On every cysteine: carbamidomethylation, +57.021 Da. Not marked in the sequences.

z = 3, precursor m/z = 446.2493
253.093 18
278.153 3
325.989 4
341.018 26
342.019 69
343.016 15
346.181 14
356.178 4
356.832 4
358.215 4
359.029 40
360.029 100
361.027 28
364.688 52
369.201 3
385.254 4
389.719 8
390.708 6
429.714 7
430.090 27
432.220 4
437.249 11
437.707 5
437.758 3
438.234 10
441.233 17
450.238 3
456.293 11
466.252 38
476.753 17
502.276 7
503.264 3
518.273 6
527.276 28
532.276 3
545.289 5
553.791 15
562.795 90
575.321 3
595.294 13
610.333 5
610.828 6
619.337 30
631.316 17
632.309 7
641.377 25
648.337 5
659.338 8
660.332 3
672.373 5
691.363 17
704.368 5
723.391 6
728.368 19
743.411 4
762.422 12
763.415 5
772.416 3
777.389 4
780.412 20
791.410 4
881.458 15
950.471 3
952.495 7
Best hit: VLATATGKEPGHR
Certainty: 99%
Alternatives: none in contention
Elemental formula: C57H97N19O18; Theoretical neutral mass: 1335.7259 Da; Mass error: +0.1 ppm; Bond coverage: 10 of 12; From protein: Beta-ketoacyl synthase N-terminal domain-containing protein (MXAN_2097, Q1DAJ8); Protein's organism: Myxococcus xanthus; Residues whose order the peaks leave open: G11-R13
Peak identities:
mz,ion
562.795,y11^2
466.252,y4
619.337,y12^2
527.276,y10^2
780.412,y7
476.753,y9^2
441.233,y8^2
881.458,y8
553.791,y11-18^2
595.294,y5
952.495,y9
518.273,y10-18^2
390.708,y7^2
723.391,y6
610.828,y12-17^2
610.333,y12-18^2
369.201,y3

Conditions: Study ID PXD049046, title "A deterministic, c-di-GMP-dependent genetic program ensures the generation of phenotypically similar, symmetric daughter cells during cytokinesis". The sample was sourced from Myxococcus xanthus. Experimental condition: material: cells; treatment: biotin 100 µM and cephalexin 35 µg/ml; time: 4 h; medium: 1% CTT liquid medium; extract: streptavidin enrichment of biotinylated proteins, on-bead tryptic digest. The sample was digested using trypsin. The mass spectrometer used was Orbitrap Exploris 480, with HCD as the fragmentation method.